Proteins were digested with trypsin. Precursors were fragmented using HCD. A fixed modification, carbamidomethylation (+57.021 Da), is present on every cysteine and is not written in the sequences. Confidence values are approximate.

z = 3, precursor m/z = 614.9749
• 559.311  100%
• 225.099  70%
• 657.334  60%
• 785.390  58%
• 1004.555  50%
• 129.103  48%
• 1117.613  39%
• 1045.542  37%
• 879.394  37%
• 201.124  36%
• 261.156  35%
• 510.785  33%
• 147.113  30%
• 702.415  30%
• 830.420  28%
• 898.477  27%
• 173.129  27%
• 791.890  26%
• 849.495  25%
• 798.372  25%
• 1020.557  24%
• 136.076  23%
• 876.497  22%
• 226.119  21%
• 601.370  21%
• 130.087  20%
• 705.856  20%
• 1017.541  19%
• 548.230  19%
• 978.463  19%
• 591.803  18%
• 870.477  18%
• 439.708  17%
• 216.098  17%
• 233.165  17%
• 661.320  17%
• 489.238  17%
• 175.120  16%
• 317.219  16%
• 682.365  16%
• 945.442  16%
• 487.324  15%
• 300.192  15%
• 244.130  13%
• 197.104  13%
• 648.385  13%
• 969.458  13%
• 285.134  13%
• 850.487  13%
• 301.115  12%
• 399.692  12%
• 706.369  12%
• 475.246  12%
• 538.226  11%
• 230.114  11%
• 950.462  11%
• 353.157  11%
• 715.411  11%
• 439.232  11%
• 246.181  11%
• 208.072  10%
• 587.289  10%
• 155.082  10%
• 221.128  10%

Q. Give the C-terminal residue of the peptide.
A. K, that is, lysine.

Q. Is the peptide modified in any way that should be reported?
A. No modification to report.

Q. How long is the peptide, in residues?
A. Length: 17 residues.

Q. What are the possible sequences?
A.
* RTVAGGDQIFHLDGDNK - 0.99

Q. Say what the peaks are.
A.
* 129.103 = y1-H2O
* 130.087 = y1-NH3
* 147.113 = y1
* 244.130 = y2-NH3
* 261.156 = y2
* 301.115 = internal GDQ
* 399.692 = y7^2
* 548.230 = y5
* 591.803 = b11^2
* 657.334 = b7
* 661.320 = y6
* 705.856 = b13^2
* 785.390 = b8
* 791.890 = b15^2
* 798.372 = y7
* 870.477 = a9
* 898.477 = b9
* 945.442 = y8
* 1045.542 = b10
Probable co-eluting peptide: QAAVSHSTGGVFTNGLAVK (3+, m/z 615.33): y2 246.181, y3 317.219, y5 487.324, y6 601.370, y7 702.415